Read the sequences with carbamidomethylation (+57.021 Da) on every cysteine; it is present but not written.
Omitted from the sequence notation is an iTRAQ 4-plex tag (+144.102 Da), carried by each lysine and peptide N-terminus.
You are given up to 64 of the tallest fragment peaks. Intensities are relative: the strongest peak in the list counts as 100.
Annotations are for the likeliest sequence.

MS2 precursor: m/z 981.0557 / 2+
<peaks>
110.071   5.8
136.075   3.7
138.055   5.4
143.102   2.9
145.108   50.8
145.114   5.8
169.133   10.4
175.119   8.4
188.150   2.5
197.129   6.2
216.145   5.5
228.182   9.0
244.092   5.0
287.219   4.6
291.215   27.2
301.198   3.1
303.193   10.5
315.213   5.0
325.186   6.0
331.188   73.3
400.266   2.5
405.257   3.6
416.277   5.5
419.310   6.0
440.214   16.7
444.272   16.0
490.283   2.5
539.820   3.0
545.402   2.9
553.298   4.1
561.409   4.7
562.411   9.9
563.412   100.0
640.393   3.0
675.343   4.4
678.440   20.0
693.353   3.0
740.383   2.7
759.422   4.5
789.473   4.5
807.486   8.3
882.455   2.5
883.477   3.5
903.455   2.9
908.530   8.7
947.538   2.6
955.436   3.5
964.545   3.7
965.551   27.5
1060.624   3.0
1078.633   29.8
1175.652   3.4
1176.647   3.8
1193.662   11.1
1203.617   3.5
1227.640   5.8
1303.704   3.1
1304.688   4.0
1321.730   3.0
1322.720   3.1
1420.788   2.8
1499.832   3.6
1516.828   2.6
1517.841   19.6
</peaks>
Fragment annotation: y1 +K at 291.215, y2 +K at 563.412, y3 +D at 678.440, y4 +E at 807.486, y5 +T at 908.530, y6 +G at 965.551, y7 +L at 1078.633, y7^2 at 539.820, y8 +D at 1193.662, y9 +Q at 1321.730, y10 +V at 1420.788, y11 +P at 1517.841, y11^2 at 759.422, b1 +W at 331.188, b2 +L at 444.272, b4 +PV at 640.393, b6 +QD at 883.477, y2-H2O at 545.402, y4-H2O at 789.473, y6-H2O at 947.538, y7-H2O at 1060.624, y8-H2O at 1175.652, y9-H2O at 1303.704, y9-NH3 at 1304.688, y11-H2O at 1499.832, a1 at 303.193, a2 at 416.277, int(PV-CO) at 169.133, int(PV) at 197.129, int(QD) at 244.092, int(PVQ) at 325.186, int(PVQD) at 440.214, int(PVQDL) at 553.298, intact tag at 145.108, y8-H2O iso1 at 1176.647
Call: WLPVQDLGTEDKK
ID confidence: 99%
Could also be: none in contention
Monoisotopic mass: 1960.0995 Da
Precursor error: -1.4 ppm
Bonds covered: 12 of 12
Protein match: Signal peptidase complex subunit 1 (Spcs1, Q9D958)
Residues: 136-148
Neutral mass: 1960.097 Da
Residues whose order the peaks leave open: none

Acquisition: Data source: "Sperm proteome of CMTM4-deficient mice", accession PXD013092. The sample is from Mus musculus. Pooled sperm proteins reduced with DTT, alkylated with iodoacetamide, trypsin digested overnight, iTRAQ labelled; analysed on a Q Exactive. The sample: material: sperm; itraq mix: Cmtm4 knockout and wild type. The proteins were cleaved with trypsin. Data were collected on Q Exactive.